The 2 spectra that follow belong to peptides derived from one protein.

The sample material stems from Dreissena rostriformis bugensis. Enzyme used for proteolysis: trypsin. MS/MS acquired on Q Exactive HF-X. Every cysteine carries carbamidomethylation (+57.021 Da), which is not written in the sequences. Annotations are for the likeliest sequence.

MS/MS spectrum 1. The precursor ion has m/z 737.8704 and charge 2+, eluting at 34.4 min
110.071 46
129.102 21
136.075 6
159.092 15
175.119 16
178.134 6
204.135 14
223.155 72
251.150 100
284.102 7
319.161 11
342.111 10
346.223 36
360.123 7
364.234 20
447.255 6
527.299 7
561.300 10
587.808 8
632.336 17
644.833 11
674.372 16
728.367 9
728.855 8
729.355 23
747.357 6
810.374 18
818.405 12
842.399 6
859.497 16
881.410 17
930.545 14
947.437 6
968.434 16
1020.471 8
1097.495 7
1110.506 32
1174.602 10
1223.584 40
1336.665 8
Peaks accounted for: 159.09 = imm W, 175.12 = y1, 284.10 = b2-NH3, 587.81 = y10^2, 644.83 = y11^2, 674.37 = y5, 728.86 = precursor-H2O^2, 729.36 = precursor-NH3^2, 859.50 = y7, 930.55 = y8, 1174.60 = y10
Suggested sequence: WNDEAGKKEIER
P(correct): 0.95
Lower-ranked matches: nothing close
Probably co-isolated: HLIYEADANKDGK [z=2] - 204.14 = y2, 251.15 = b2, 319.16 = y3, 364.23 = b3, 447.26 = y4, 527.30 = b4, 561.30 = y5, 632.34 = y6, 818.41 = y8, 842.40 = b7, 947.44 = y9, 1110.51 = y10, 1223.58 = y11

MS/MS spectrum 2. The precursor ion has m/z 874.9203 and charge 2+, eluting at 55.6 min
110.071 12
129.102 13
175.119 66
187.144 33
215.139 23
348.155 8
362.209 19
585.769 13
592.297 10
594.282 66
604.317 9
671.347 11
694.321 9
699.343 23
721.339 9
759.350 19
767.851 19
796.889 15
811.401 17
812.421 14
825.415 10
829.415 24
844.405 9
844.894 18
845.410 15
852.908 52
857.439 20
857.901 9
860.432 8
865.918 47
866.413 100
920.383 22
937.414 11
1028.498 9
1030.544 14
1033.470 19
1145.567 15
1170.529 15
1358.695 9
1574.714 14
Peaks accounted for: 110.07 = imm H, 175.12 = y1, 187.14 = a2, 215.14 = b2, 348.16 = internal-FAE, 362.21 = b3, 585.77 = y9-NH3^2, 592.30 = y4, 594.28 = y9^2, 671.35 = a6, 694.32 = y11^2, 699.34 = b6, 721.34 = y5, 759.35 = y12-NH3^2, 767.85 = y12^2, 812.42 = b7, 865.92 = precursor-H2O^2, 866.41 = precursor-NH3^2, 920.38 = y7-NH3, 937.41 = y7, 1028.50 = b9, 1033.47 = y8-NH3, 1170.53 = y9-NH3, 1574.71 = b13
Suggested sequence: TIFAEHLSEECTRR
P(correct): 0.99
Lower-ranked matches: nothing close

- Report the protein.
  Ribosomal protein L3 (DPMN_024036, A0A9D4LP06, Dreissena polymorpha).

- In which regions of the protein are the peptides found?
  TIFAEHLSEECTRR (104-117), WNDEAGKKEIER (137-148).

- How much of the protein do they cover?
  They account for 26 of the protein's 403 residues (6%).